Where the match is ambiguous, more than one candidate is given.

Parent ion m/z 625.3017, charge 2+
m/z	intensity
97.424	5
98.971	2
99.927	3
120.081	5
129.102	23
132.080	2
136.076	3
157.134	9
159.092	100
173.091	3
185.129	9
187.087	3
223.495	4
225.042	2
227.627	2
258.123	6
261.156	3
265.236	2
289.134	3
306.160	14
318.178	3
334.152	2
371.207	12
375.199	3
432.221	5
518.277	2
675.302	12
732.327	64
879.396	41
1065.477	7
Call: IAWFGGGEGGGGGK
Match probability: 0.99
Not ruled out: none
Modified residues: none | Calculated monoisotopic mass: 1248.5887 Da | Precursor error: +0.1 ppm | Matched intensity: 86% | Backbone bonds with an ion: 8 of 13 | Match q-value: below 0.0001 | Organism: Nitrososphaera viennensis | Observed mass: 1248.589 Da
Marked peaks: imm F = 120.081, y1-H2O = 129.102, a2 = 157.134, imm W = 159.092, b2 = 185.129, AW internal = 258.123, y3 = 261.156, y4 = 318.178, b3 = 371.207, y5 = 375.199, y6 = 432.221, b4 = 518.277, y9 = 675.302, y10 = 732.327, y11 = 879.396, y12 = 1065.477

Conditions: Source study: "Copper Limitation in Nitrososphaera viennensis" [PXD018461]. In terms of species, the sample is from Nitrososphaera viennensis EN76. The protein sample was treated with trypsin for digestion. The spectra were recorded on Q Exactive Plus. Fragment m/z values are singly charged equivalents where a charge could be assigned, and as recorded otherwise.